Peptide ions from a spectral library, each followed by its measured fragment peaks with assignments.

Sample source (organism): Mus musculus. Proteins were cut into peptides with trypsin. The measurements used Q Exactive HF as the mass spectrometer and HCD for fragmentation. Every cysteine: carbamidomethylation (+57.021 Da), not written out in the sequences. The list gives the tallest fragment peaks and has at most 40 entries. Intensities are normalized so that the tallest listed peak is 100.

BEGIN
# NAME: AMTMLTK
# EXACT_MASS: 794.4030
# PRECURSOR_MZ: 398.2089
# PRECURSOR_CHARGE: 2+
110.072/12.96
120.081/4.32
127.087/100.00
129.103/25.07 y1-H2O
130.087/11.88 y1-NH3
139.087/2.45
144.066/2.93
147.113/17.18 y1
155.082/2.17
157.098/13.61
160.079/2.64
175.090/35.82 a2
175.119/9.63
187.144/3.13
203.085/5.33 b2
205.101/22.44
209.104/2.50
212.140/2.01
215.085/4.51
215.139/7.37
217.137/3.34
230.150/8.15 y2-H2O
233.096/27.10
245.132/2.03
248.161/34.45 y2
312.178/3.00
328.170/3.05 TML-H2O internal
341.164/2.92
343.235/3.21 y3-H2O
346.126/5.03
346.180/8.03 TML internal
361.245/16.77 y3
383.216/7.85
447.228/2.88 TMLT internal
456.295/3.19
492.286/7.84 y4
575.324/2.75 y5-H2O
593.334/22.67 y5
603.319/4.14
706.364/3.60 y6-H2O
END
P(correct): 0.99